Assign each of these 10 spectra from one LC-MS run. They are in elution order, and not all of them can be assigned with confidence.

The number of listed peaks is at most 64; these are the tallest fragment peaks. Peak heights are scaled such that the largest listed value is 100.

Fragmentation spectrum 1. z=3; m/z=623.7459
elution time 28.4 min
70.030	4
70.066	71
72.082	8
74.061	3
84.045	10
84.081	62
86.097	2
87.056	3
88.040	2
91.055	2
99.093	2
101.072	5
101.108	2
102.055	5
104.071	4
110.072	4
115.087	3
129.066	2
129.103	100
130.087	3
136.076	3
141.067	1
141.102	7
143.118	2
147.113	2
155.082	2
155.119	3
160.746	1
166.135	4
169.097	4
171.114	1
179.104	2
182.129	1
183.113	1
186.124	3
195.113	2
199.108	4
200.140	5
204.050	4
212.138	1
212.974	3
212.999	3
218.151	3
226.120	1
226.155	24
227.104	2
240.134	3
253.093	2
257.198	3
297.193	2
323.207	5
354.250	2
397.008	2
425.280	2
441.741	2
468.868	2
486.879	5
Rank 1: unknown

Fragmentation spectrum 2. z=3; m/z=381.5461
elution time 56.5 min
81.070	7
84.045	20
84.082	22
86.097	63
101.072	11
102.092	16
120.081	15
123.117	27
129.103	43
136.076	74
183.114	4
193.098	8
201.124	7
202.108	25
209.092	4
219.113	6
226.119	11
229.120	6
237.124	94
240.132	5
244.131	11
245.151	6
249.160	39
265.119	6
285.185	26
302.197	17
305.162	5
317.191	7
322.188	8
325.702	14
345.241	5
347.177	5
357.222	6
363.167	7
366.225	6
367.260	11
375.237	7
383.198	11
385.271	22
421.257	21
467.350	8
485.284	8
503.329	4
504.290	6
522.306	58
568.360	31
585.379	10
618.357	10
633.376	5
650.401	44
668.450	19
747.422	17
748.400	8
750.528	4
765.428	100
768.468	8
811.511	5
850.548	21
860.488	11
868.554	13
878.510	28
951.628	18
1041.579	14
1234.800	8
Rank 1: no reliable match

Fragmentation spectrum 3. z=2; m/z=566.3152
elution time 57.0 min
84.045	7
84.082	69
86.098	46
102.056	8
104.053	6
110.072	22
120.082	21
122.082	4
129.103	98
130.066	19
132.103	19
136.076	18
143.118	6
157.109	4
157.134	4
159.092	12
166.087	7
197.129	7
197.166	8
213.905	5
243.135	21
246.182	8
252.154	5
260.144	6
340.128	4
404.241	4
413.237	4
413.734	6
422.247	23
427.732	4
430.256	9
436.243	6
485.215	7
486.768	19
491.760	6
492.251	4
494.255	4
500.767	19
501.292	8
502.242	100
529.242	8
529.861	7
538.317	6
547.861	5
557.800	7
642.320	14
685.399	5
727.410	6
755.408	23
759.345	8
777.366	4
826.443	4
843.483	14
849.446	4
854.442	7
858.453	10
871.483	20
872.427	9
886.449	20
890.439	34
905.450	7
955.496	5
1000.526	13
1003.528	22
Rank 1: KLARESWEL
How sure: 95%
Mods: none | Order not shown by the fragments: A3-S6
Assigned peaks: 84.082: K-NH3 immonium, 86.098: L/I immonium, 890.439: y7, 1003.528: y8, 243.135: y2-H2O, 871.483: b7, 500.767: b8^2, 132.103: y1, 843.483: a7, 1000.526: b8, 159.092: W immonium, 872.427: y7-H2O, 102.056: E immonium, 84.045: E-H2O immonium, 557.800: prec-NH3^2, 436.243: b7^2, 491.760: b8-H2O^2, 685.399: b6, 492.251: b8-NH3^2, 427.732: b7-NH3^2

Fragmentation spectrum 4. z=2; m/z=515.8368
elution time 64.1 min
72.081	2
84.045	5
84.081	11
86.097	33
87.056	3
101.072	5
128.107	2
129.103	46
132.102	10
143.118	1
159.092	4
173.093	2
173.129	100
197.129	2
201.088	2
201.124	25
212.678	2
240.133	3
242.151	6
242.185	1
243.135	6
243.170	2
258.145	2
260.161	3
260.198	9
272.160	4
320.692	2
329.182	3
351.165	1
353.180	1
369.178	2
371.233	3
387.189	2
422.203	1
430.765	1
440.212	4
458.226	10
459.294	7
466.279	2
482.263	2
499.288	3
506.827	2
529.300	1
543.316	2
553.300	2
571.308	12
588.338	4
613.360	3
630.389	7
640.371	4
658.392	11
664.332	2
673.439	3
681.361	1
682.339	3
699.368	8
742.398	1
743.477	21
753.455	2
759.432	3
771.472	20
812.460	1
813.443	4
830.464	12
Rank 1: no confident match

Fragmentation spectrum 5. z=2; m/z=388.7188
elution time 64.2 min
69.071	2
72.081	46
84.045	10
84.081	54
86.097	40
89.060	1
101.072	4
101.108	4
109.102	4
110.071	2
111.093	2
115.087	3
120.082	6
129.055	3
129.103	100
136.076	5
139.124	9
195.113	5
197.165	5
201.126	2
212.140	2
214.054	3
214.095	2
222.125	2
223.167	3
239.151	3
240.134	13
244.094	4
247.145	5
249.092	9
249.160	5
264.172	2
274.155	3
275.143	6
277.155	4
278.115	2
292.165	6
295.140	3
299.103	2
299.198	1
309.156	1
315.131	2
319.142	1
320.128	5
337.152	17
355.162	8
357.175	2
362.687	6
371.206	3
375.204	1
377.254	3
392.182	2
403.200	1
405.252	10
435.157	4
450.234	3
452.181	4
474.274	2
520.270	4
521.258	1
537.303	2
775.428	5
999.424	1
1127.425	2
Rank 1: no confident match

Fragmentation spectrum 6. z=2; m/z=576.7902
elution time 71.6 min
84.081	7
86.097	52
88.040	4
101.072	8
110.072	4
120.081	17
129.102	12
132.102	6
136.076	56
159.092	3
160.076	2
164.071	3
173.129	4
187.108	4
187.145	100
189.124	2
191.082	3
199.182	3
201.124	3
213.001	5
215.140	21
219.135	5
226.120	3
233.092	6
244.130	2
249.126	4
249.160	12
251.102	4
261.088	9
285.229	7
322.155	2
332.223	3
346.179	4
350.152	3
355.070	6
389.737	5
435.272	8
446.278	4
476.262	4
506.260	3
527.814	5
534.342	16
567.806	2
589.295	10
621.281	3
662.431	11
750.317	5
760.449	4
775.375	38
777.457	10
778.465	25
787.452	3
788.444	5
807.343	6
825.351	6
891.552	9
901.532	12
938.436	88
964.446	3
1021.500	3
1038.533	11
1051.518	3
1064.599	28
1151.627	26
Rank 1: TLYWRDEGL
How sure: 95%
Mods: none | Order not shown by the fragments: R5-E7
Assigned peaks: 187.145: a2, 938.436: y7, 136.076: Y immonium, 86.097: L/I immonium, 775.375: y6, 215.140: b2, 589.295: y5, 132.102: y1, 88.040: D immonium, 159.092: W immonium, 621.281: int. YWRD, 964.446: b7, 350.152: int. YW, 1051.518: y8, 322.155: int. YW-CO, 189.124: y2

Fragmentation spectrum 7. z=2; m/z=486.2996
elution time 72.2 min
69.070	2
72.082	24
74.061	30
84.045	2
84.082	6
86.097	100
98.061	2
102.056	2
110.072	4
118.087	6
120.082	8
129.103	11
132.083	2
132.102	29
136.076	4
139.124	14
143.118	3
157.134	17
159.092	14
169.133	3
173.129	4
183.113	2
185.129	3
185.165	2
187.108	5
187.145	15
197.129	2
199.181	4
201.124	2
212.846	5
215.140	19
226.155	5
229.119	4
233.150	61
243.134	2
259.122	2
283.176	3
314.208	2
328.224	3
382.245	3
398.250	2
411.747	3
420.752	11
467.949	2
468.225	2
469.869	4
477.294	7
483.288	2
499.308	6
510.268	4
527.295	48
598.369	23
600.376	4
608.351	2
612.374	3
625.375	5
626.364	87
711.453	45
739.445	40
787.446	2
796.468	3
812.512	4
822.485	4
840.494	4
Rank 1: RLAGEVITL
How sure: 85%
Also possible: other (prob. 15%)
Mods: none | Order not shown by the fragments: R1-G4
Assigned peaks: 86.097: L/I immonium, 626.364: b6, 233.150: y2, 527.295: b5, 711.453: a7, 739.445: b7, 74.061: T immonium, 132.102: y1, 72.082: V immonium, 598.369: a6, 215.140: y2-H2O, 157.134: int. LA-CO, 420.752: b8^2, 477.294: prec-H2O^2, 510.268: b5-NH3, 822.485: b8-H2O, 840.494: b8, 229.119: int. EV, 185.129: int. LA, 411.747: b8-H2O^2, 328.224: y3-H2O, 608.351: b6-H2O, 84.045: E-H2O immonium, 314.208: int. VIT, 201.124: int. EV-CO, 102.056: E immonium, 398.250: b4

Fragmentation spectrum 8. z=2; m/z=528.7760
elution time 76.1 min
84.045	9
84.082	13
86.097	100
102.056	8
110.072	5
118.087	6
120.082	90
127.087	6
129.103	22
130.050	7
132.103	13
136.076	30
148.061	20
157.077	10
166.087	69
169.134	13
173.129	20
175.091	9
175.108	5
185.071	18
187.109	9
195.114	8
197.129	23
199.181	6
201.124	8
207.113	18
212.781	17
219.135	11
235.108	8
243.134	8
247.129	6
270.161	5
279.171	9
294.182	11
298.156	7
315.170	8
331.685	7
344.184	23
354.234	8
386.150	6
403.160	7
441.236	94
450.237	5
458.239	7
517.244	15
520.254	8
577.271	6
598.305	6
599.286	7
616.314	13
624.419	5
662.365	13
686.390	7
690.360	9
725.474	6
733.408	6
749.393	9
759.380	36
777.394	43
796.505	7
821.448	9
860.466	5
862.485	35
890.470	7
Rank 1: unidentified

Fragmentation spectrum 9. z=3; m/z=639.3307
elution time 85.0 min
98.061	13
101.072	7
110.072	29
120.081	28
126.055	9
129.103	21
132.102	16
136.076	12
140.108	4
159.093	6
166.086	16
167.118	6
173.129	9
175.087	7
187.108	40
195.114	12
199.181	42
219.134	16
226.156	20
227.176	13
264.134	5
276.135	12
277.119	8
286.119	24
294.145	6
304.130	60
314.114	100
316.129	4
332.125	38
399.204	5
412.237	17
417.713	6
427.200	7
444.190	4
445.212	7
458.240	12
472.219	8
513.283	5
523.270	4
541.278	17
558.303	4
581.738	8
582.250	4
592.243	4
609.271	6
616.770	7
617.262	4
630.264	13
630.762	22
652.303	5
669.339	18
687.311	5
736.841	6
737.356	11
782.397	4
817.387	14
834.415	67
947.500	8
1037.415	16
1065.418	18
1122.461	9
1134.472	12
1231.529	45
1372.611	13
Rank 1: no reliable match

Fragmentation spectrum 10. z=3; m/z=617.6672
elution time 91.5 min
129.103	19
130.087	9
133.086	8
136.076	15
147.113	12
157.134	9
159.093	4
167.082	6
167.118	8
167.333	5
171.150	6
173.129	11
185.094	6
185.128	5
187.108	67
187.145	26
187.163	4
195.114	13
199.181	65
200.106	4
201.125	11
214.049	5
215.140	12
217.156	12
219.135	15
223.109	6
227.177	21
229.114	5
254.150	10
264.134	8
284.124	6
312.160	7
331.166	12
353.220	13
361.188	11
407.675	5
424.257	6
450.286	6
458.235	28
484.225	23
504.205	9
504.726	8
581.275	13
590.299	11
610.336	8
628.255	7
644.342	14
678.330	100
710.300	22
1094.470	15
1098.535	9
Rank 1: not identified

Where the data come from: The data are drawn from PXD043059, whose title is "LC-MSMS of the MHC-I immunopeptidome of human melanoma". The sample derives from Homo sapiens. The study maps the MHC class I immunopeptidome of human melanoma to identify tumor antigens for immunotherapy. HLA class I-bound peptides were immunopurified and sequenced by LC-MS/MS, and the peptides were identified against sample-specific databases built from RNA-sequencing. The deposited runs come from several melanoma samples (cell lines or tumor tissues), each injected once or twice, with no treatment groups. Experimental condition: extract: MHC class I immunoprecipitated peptides. These are peptides measured without any protease digest. Measurements were performed with orbitrap as the instrument.